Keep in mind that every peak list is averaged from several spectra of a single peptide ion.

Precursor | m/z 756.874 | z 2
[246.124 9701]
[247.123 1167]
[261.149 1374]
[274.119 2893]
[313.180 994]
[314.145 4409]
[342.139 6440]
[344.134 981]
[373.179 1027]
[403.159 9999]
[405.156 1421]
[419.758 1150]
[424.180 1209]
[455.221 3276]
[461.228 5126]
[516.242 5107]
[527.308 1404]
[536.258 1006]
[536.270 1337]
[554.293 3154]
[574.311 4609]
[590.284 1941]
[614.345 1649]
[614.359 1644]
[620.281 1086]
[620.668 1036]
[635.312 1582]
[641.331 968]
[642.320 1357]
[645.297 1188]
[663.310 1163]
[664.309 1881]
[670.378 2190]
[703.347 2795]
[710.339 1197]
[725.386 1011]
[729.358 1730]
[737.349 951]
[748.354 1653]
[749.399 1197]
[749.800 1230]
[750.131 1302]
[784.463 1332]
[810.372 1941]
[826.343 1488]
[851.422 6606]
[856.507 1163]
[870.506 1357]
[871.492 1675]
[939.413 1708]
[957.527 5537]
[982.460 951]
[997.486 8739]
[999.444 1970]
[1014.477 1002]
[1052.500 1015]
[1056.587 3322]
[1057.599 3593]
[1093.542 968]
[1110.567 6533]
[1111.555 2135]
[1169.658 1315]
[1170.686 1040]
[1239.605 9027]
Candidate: C(+57.02)IELFFEIAENK
Conf.: 99%
Competing matches: none
Modified residues: carbamidomethylation on C1; Formula: C69H105N15O21S; Bonds covered: 8 of 11; Residues whose order the peaks leave open: C1-I2, A9-E10, N11-K12
Peak labels: 246.124 a2, 247.123 a2 iso1, 261.149 y2, 274.119 b2, 403.159 b3, 424.180 int FFE, 461.228 y4, 516.242 b4, 574.311 y5, 635.312 a5, 645.297 b5-H2O, 663.310 b5, 703.347 y6, 748.354 parent-NH3^2+, 810.372 b6, 939.413 b7, 997.486 y8, 1052.500 b8, 1093.542 y9-NH3, 1110.567 y9, 1111.555 y9 iso1, 1239.605 y10

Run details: Source organism: Zea mays. Tandem mass spectra were obtained by CID.